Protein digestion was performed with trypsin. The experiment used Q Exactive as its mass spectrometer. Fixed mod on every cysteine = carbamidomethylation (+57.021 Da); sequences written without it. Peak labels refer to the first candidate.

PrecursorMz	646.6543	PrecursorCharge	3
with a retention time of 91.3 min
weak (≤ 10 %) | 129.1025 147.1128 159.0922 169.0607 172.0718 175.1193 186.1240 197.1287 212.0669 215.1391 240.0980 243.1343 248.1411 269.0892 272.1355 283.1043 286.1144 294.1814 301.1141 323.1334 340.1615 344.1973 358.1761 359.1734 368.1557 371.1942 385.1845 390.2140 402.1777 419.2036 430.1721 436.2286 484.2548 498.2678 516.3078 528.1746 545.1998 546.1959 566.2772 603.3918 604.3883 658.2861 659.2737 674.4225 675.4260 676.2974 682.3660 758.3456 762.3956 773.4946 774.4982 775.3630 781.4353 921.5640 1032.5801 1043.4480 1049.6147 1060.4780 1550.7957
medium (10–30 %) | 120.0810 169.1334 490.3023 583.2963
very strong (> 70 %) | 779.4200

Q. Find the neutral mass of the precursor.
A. Result 1936.941 Da; calc: (m/z − 1.00728) × 3.

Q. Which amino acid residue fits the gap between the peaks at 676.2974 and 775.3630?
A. Peak-to-peak difference 99.0656; matches valine (V), residue mass 99.0684.

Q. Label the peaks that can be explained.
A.
* 175.12 = y1 +R
* 436.23 = y3 +FN
* 583.30 = y4 +F
* 682.37 = y5 +V
* 779.42 = y6 +P
* 390.21 = y6 2+
* 301.11 = b3 +EGN
* 676.30 = b6 +FDL
* 775.36 = b7 +V
* 1060.48 = b10 +GNN
* 272.14 = y2-NH3
* 419.20 = y3-NH3
* 566.28 = y4-NH3
* 762.40 = y6-NH3
* 169.06 = b2-H2O
* 283.10 = b3-H2O
* 430.17 = b4-H2O
* 545.20 = b5-H2O
* 658.29 = b6-H2O
* 659.27 = b6-NH3
* 758.35 = b7-NH3
* 1043.45 = b10-NH3
* 169.13 = VP-CO internal
* 172.07 = GN internal
* 197.13 = VP internal
* 286.11 = GNN internal
* 344.20 = PVF internal
* 385.18 = VGNN internal
* 120.08 = Imm-F

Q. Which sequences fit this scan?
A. EGNFDLVGNNVPVFFNR, high

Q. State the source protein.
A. Catalase isozyme 1 (CAT1, P30264), residues 130 to 146; it is shared, with other genes numbering 1.